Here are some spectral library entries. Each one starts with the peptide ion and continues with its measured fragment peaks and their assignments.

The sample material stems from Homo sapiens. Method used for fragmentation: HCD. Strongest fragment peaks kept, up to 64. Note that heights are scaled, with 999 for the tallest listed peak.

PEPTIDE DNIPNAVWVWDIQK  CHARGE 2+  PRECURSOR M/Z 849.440
120.0819: 34,
129.1033: 40 <y1-H2O>,
130.0875: 21 <y1-NH3>,
147.1139: 36 <y1>,
159.0928: 49 <immonium W>,
167.0830: 23,
184.1092: 33 <internal-PN-CO>,
185.0570: 97,
195.0415: 41,
202.0838: 129 <a2>,
212.0690: 101 <b2-H2O>,
212.1044: 213 <internal-PN>,
213.0525: 83 <b2-NH3>,
230.0788: 999 <b2>,
242.1513: 23 <internal-IQ>,
257.1629: 48 <y2-H2O>,
258.1426: 54,
275.1735: 67 <y2>,
283.1421: 349 <internal-PNA>,
285.1571: 21 <internal-NAV>,
286.1570: 60 <internal-VW>,
288.1029: 22,
302.1167: 35 <internal-WD>,
313.1521: 23,
315.1682: 54 <a3>,
337.1894: 78,
343.1634: 59 <b3>,
354.2165: 111,
365.1851: 28,
382.2114: 212 <internal-PNAV>,
388.2581: 99 <y3>,
401.1854: 32 <internal-VWD>,
415.2022: 25 <internal-WDI>,
435.1689: 27,
466.2809: 89,
503.2866: 125 <y4>,
514.2736: 25 <internal-VWDI>,
524.3005: 21,
540.2982: 34,
551.2673: 32,
568.2910: 124 <internal-PNAVW>,
587.2640: 57 <internal-WVWD>,
608.2740: 24 <b6-NH3>,
625.2993: 28 <b6>,
639.3686: 22,
650.3359: 28,
667.3611: 122 <internal-PNAVWV>,
672.3470: 43 <y5-NH3>,
678.3643: 137 <y11^2>,
689.3665: 323 <y5>,
700.3565: 51,
724.3689: 31 <b7>,
788.4362: 207 <y6>,
853.4471: 38,
968.4703: 73,
974.5164: 469 <y7>,
1043.4956: 175,
1045.4889: 35,
1073.5865: 138 <y8>,
1081.5627: 50,
1144.6256: 107 <y9>,
1258.6641: 93 <y10>,
1338.7065: 26,
1355.7206: 466 <y11>
Assignment confidence: 99%

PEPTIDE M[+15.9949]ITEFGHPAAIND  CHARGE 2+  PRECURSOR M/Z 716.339
110.0724: 54 <immonium H>,
124.1130: 37,
130.0332: 35,
141.1033: 56 <internal-PA-CO>,
148.0437: 28,
169.0982: 36 <internal-PA>,
169.1347: 308,
189.0519: 66,
197.1299: 66 <b2-CH4SO>,
213.0518: 33,
214.0361: 74,
228.1359: 41 <internal-IN>,
230.0782: 30 <y2-H2O>,
231.0627: 171 <y2-NH3>,
233.1334: 999 <a2>,
240.1358: 110 <internal-PAA>,
248.0894: 264 <y2>,
261.1285: 291 <b2>,
298.1786: 52 <b3-CH4SO>,
325.2258: 47,
342.1590: 37 <internal-FGH>,
344.1693: 43 <b3-H2O>,
353.2210: 69 <internal-PAAI>,
361.1740: 35 <y3>,
362.1766: 144 <b3>,
434.2182: 34,
467.2663: 29 <internal-PAAIN>,
468.7350: 41,
471.2010: 35 <internal-EFGH>,
473.2108: 39 <b4-H2O>,
491.2198: 36 <b4>,
500.7357: 34 <b9^2>,
504.2544: 62,
527.2468: 33 <b10-H2O^2>,
536.2536: 83 <b10^2>,
544.2550: 87,
547.3033: 33,
572.2502: 143,
581.2879: 43,
583.2778: 70 <y6-NH3>,
600.3028: 280 <y6>,
694.3721: 38,
710.3261: 32,
737.3659: 28 <y7>,
740.3502: 65,
768.3716: 53 <b7-CH4SO>,
777.3554: 28 <y8-NH3>,
794.3839: 82 <y8>,
804.3755: 55 <a7>,
811.3789: 125,
832.3714: 103 <b7>,
924.4581: 138,
941.4525: 101 <y9>,
979.4825: 31,
1000.4619: 33 <b9>,
1007.4986: 52 <b10-CH4SO>,
1038.5060: 59,
1053.4797: 45 <b10-H2O>,
1070.4994: 86 <y10>,
1071.4991: 183 <b10>,
1120.5883: 53 <b11-CH4SO>,
1154.5237: 98 <y11-NH3>,
1171.5459: 335 <y11>,
1184.5868: 90 <b11>
Assignment confidence: 99%

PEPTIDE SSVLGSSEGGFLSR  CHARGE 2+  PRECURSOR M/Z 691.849
110.0719: 14,
120.0807: 36 <immonium F>,
129.0661: 17,
145.0606: 11 <internal-GS>,
147.0765: 31 <a2>,
157.0605: 41 <b2-H2O>,
158.0927: 13 <y1-NH3>,
159.1126: 16,
171.1123: 27 <internal-LG>,
175.0710: 82 <b2>,
175.1187: 49 <y1>,
185.1643: 50 <internal-VL-CO>,
213.1592: 27 <internal-VL>,
228.1342: 23,
229.1177: 15,
245.1238: 19 <y2-NH3>,
246.1447: 18 <a3>,
256.1286: 546 <b3-H2O>,
258.1434: 17 <internal-LGS>,
262.1191: 12 <internal-GGF>,
262.1507: 62 <y2>,
274.1391: 237 <b3>,
282.1800: 12,
309.1551: 15,
313.1503: 27,
327.1668: 25,
331.1599: 10,
339.2020: 16,
359.2284: 21 <a4>,
369.2136: 11 <b4-H2O>,
375.2360: 33 <y3>,
381.2121: 13,
387.2247: 24 <b4>,
398.2380: 16,
408.2226: 19,
416.2520: 14,
426.2332: 22 <b5-H2O>,
461.2213: 12 <y9-H2O^2>,
489.7354: 14 <y10-H2O^2>,
495.2555: 16,
522.3043: 24 <y4>,
546.2782: 18 <y11-H2O^2>,
555.2828: 22 <y11^2>,
579.3250: 52 <y5>,
619.3215: 13 <y6-NH3>,
636.3447: 287 <y6>,
659.3191: 11,
747.3762: 14 <y7-H2O>,
765.3855: 131 <y7>,
834.4064: 14 <y8-H2O>,
852.4178: 226 <y8>,
921.4429: 17 <y9-H2O>,
939.4510: 274 <y9>,
960.4563: 19,
978.4603: 97 <y10-H2O>,
996.4724: 999 <y10>,
1091.5400: 36 <y11-H2O>,
1109.5560: 330 <y11>,
1208.6316: 20 <y12>
Assignment confidence: 99%

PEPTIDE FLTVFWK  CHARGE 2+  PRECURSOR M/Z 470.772
120.0731: 36,
120.0817: 999 <immonium F>,
120.0900: 40,
129.1034: 22 <y1-H2O>,
130.0662: 19,
130.0866: 23 <y1-NH3>,
132.0811: 16,
147.1143: 44 <y1>,
159.0930: 53 <immonium W>,
173.1298: 53 <internal-TV-CO>,
175.0872: 29,
191.0131: 17,
201.1248: 126 <internal-TV>,
225.9944: 20,
232.2218: 19,
233.1661: 562 <a2>,
261.1608: 101 <b2>,
298.1577: 31,
306.1616: 95 <internal-FW-CO>,
316.1664: 21 <y2-NH3>,
333.1943: 295 <y2>,
334.1562: 42 <internal-FW>,
348.1923: 131 <internal-TVF>,
480.2657: 280 <y3>,
522.9656: 29,
534.2686: 35,
579.3323: 105 <y4>,
680.3816: 511 <y5>,
690.3622: 42,
751.6810: 27,
793.4631: 108 <y6>
Assignment confidence: 99%

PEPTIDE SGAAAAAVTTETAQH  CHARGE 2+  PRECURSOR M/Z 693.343
110.0722: 41 <immonium H>,
143.0825: 58 <internal-AA>,
145.0621: 134 <b2>,
156.0780: 235 <y1>,
169.0986: 66,
171.0777: 155,
198.0885: 49 <b3-H2O>,
200.1049: 53 <internal-AQ>,
214.1204: 139 <internal-AAA>,
216.0999: 663 <b3>,
240.1368: 39,
242.1159: 208,
249.0996: 40,
259.1425: 148 <a4>,
266.1268: 115 <y2-H2O>,
267.1111: 205 <y2-NH3>,
269.1278: 242 <b4-H2O>,
271.1420: 47 <internal-GAAA>,
284.1374: 210 <y2>,
285.1583: 112 <internal-AAAA>,
287.1372: 530 <b4>,
301.1533: 49 <internal-TAQ>,
312.1703: 46,
313.0277: 112,
313.1541: 315,
330.1794: 231 <a5>,
340.1649: 504 <b5-H2O>,
355.1732: 249 <y3>,
356.1932: 53,
358.1749: 661 <b5>,
383.2068: 55,
384.1888: 255,
401.2175: 129 <a6>,
411.2018: 442 <b6-H2O>,
429.2127: 446 <b6>,
455.2265: 114,
456.2240: 328 <y4>,
464.2264: 47,
482.2415: 310 <b7-H2O>,
484.2603: 40,
500.2508: 481 <b7>,
528.2816: 56,
567.2596: 48 <y5-H2O>,
585.2707: 175 <y5>,
599.3206: 109 <b8>,
614.2750: 45,
628.7757: 177,
685.3370: 52,
686.3122: 362 <y6>,
709.3478: 44,
729.3879: 101,
751.3434: 41,
769.3458: 48,
787.3649: 999 <y7>,
868.4169: 56 <y8-H2O>,
886.4348: 877 <y8>,
939.4664: 203 <y9-H2O>,
940.4550: 63,
957.4696: 989 <y9>,
1010.4937: 63 <y10-H2O>,
1028.5087: 731 <y10>,
1093.5319: 42,
1099.5463: 418 <y11>,
1170.5872: 53 <y12>
Assignment confidence: 99%